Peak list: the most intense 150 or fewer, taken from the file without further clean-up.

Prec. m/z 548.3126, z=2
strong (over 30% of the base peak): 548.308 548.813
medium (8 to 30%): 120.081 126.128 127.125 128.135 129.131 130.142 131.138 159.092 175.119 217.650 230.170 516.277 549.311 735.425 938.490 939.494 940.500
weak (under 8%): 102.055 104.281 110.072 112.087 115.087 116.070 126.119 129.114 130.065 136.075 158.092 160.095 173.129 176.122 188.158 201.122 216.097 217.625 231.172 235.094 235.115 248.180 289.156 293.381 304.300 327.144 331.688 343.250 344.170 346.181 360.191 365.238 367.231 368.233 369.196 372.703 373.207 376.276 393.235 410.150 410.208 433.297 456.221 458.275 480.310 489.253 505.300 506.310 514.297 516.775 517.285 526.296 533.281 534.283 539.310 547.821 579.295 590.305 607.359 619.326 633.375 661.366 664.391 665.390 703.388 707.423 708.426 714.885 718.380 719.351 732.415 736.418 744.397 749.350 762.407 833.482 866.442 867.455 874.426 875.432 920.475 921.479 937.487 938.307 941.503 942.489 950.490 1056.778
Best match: (+229.16)-YLTGAWR
ID confidence: very high
Elemental formula: C49[13C]4H79N12[15N]O12
Calculated mass: 1094.6076 Da
Cleavages seen: 6 of 6
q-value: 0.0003
Protein's organism: Rattus norvegicus
Stretches of unproven order: none
Assignments: 112.087 -> imm R-17; 126.119 -> tag reporter; 126.128 -> tag reporter; 127.125 -> tag reporter; 128.135 -> tag reporter; 129.114 -> imm R; 129.131 -> tag reporter; 130.142 -> tag reporter; 131.138 -> tag reporter; 136.075 -> imm Y; 158.092 -> y1-17; 159.092 -> imm W; 160.095 -> imm W isotope; 175.119 -> y1; 176.122 -> y1 isotope; 230.170 -> cleaved tag; 231.172 -> cleaved tag isotope; 344.170 -> y2-17; 365.238 -> a1; 393.235 -> b1; 489.253 -> y4; 506.310 -> b2; 539.310 -> prec-18^2+; 548.308 -> prec^2+; 548.813 -> prec^2+ isotope; 549.311 -> prec^2+ 2nd isotope; 590.305 -> y5; 607.359 -> b3; 664.391 -> b4; 665.390 -> b4 isotope; 703.388 -> y6; 735.425 -> b5

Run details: Organism: Rattus norvegicus. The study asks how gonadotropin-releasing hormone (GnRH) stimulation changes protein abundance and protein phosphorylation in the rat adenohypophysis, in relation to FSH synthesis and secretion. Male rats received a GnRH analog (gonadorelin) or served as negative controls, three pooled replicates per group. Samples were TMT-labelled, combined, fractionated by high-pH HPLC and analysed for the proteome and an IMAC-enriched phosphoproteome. Experimental condition: material: adenohypophysis; multiplexed conditions: negative control and GnRH (gonadorelin) treated. The sample was digested using trypsin. Fragmentation by HCD; spectra measured on Q Exactive HF.